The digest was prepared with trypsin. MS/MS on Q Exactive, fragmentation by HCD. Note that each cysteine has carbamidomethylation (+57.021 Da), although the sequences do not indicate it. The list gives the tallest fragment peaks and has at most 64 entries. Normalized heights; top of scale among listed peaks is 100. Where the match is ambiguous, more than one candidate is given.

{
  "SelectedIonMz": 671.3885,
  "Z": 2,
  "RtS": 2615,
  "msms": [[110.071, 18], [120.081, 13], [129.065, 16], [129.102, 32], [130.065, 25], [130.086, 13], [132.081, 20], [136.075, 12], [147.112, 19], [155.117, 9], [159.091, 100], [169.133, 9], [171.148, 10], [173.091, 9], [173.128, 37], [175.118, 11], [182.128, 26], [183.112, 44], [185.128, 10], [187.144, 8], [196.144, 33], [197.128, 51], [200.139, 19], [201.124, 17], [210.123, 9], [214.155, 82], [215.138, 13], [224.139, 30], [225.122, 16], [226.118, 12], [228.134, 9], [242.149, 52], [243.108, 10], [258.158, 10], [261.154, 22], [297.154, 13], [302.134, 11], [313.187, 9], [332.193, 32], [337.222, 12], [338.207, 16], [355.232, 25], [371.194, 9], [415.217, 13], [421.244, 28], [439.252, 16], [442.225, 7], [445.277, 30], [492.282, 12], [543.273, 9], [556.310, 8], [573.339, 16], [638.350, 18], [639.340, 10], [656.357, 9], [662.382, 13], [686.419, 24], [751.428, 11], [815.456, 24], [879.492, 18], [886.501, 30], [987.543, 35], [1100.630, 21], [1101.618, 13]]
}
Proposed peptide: QLLTAELQIANK 99%
Modifications: none
Formula: C59H104N16O19
Error: -2.9 ppm
Bonds covered: 10 of 11
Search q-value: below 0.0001
Observed mass: 1340.762 Da
Order not fixed by the main ion series: Q1-L2
Labelled peaks: 129.102 is y1-H2O; 130.086 is y1-NH3; 147.112 is y1; 173.091 is TA internal; 185.128 is IA internal; 187.144 is LT-CO internal; 197.128 is LT-H2O internal; 214.155 is a2; 215.138 is LT internal; 224.139 is b2-H2O; 225.122 is b2-NH3; 242.149 is b2; 261.154 is y2; 302.134 is TAE internal; 313.187 is QIA internal; 332.193 is y3; 337.222 is b3-H2O; 338.207 is b3-NH3; 355.232 is b3; 371.194 is ELQ internal; 415.217 is LTAE internal; 439.252 is b4-NH3; 442.225 is AELQ internal; 445.277 is y4; 556.310 is y5-NH3; 573.339 is y5; 638.350 is b6-H2O; 639.340 is b6-NH3; 656.357 is b6; 662.382 is precursor-H2O++; 686.419 is y6; 751.428 is b7-H2O; 815.456 is y7; 879.492 is b8-H2O; 886.501 is y8; 987.543 is y9; 1100.630 is y10